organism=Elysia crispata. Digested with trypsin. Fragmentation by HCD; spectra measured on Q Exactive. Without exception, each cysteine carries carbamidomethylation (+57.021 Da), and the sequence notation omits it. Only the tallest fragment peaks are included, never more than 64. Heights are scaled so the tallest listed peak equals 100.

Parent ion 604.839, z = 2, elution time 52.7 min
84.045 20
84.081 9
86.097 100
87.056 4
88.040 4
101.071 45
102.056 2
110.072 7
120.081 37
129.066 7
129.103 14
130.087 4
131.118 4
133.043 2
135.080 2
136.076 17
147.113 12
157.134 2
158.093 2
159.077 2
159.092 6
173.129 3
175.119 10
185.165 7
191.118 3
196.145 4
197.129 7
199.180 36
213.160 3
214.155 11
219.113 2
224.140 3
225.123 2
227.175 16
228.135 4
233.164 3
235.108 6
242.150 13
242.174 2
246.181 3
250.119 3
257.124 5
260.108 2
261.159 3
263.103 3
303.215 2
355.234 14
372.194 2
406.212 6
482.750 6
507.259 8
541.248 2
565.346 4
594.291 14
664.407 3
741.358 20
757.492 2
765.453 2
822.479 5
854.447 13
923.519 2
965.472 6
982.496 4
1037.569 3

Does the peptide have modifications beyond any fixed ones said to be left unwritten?
No modifications to list.

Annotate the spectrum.
y1 +K 147.113
y2 +V 246.181
y3 +C 406.212
y4 +T 507.259
y5 +S 594.291
y6 +F 741.358
y7 +L 854.447
y8 +Q 982.496
b2 +IL 227.175
b3 +Q 355.234
y1-H2O 129.103
y1-NH3 130.087
y8-NH3 965.472
y8-H2O++ 482.750
a2 199.180
int(LQ-CO) 214.155
int(LF-CO) 233.164
int(FS) 235.108
int(LQ) 242.150
int(CV) 260.108
int(LF) 261.159
Q-NH3 immonium 84.045
K-NH3 immonium 84.081
L/I immonium 86.097
Q immonium 101.071
F immonium 120.081
C(cam) immonium 133.043

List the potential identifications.
ILQLFSTCVK, probability 99%

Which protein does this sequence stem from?
Uncharacterized protein (RRG08_056550, A0AAE1CX29), residues 383 to 392.

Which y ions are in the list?
y1, y2, y3, y4, y5, y6, y7 and y8.

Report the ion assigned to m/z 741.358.
m/z 741.358 is identified as y6, representing the last 6 residues (FSTCVK), charge 1+.